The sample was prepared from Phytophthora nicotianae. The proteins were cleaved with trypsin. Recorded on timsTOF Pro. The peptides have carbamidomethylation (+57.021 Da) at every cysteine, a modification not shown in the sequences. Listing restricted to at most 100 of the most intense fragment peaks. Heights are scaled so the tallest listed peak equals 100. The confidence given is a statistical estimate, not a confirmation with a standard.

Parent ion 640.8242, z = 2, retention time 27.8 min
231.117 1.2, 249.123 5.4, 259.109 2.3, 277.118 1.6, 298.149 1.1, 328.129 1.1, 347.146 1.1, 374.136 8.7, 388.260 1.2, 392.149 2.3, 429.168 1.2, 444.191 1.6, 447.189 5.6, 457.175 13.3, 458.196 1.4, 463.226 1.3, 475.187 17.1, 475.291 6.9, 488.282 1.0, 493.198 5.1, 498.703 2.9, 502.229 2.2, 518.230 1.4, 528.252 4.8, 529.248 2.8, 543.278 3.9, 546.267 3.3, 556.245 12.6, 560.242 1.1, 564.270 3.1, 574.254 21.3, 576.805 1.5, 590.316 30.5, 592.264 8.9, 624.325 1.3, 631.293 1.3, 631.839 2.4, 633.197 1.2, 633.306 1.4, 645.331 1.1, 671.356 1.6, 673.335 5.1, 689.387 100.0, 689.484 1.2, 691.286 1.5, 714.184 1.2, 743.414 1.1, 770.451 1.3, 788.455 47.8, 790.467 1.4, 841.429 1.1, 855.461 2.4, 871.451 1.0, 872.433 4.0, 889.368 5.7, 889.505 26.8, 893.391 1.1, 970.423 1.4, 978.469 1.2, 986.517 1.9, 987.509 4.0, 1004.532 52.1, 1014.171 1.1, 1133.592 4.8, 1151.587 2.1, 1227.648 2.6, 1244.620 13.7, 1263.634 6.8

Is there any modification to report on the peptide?
None.

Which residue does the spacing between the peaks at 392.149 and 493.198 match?
Observed difference: 101.049. Matching residue: threonine (T). Residue mass: 101.048.

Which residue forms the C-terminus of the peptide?
It is lysine (K).

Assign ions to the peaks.
- 388.260: y(3) +LQK
- 475.291: y(4) +S
- 590.316: y(5) +D
- 689.387: y(6) +V
- 788.455: y(7) +V
- 889.505: y(8) +T
- 1004.532: y(9) +D
- 1151.587: y(10) +F
- 277.118: b(2) +EF
- 392.149: b(3) +D
- 493.198: b(4) +T
- 592.264: b(5) +V
- 893.391: b(8) +VDS
- 770.451: y(7)-H2O
- 986.517: y(9)-H2O
- 987.509: y(9)-NH3
- 1133.592: y(10)-H2O
- 259.109: b(2)-H2O
- 374.136: b(3)-H2O
- 475.187: b(4)-H2O
- 574.254: b(5)-H2O
- 673.335: b(6)-H2O
- 249.123: a(2)
- 564.270: a(5)

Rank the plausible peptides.
EFDTVVDSLQK, 99%

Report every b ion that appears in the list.
b2, b3, b4, b5 and b8.

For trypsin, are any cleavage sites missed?
None were missed.

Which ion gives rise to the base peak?
m/z 689.387, ion y(6), the last 6 residues (VDSLQK), charge 1+.